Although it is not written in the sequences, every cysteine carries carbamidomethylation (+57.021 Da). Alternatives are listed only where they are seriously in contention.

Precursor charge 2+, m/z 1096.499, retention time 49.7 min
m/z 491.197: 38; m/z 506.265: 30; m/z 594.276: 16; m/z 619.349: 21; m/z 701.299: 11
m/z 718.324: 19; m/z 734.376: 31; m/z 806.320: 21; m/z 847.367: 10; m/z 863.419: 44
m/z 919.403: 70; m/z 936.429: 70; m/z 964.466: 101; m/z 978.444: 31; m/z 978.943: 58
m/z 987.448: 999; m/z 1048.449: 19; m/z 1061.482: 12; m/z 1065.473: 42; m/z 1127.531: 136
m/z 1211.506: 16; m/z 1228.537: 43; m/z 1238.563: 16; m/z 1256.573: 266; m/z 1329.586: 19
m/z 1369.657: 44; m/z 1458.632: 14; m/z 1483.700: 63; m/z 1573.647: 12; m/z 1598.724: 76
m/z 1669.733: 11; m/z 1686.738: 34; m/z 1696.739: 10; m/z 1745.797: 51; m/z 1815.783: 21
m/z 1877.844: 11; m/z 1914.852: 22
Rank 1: AFPMFDNIEYTEDIEVMK
P(correct): 0.99
Runners-up: -
PTMs: none; Molecular formula: C99H146N20O32S2; Calculated monoisotopic mass: 2190.9853 Da; Share of listed intensity explained: 97%; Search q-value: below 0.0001; From protein: Probable malate:quinone oxidoreductase 2 (mqo2, P65424); Taxon: Staphylococcus aureus
Peak assignments: y16 2+ (987.448), y10 (1256.573), y9 (1127.531), y8 (964.466), y13 (1598.724), b8-NH3 (919.403), b8 (936.429), y12 (1483.700), y16-NH3 2+ (978.943), y14 (1745.797), y7 (863.419), y11 (1369.657), b10 (1228.537), b9 (1065.473), int(PMFD) (491.197), b14 (1686.738), y6 (734.376), y16-H2O 2+ (978.444), y4 (506.265), b16 (1914.852), y5 (619.349), b15 (1815.783), b7-NH3 (806.320), int(PMFDNI) (718.324), b11 (1329.586), b9-NH3 (1048.449), y10-H2O (1238.563), b10-NH3 (1211.506), b5 (594.276), b12 (1458.632), b13 (1573.647)

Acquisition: The sample analysed here came from Staphylococcus aureus. The proteins were cleaved with trypsin. Instrument: LTQ Orbitrap, CID.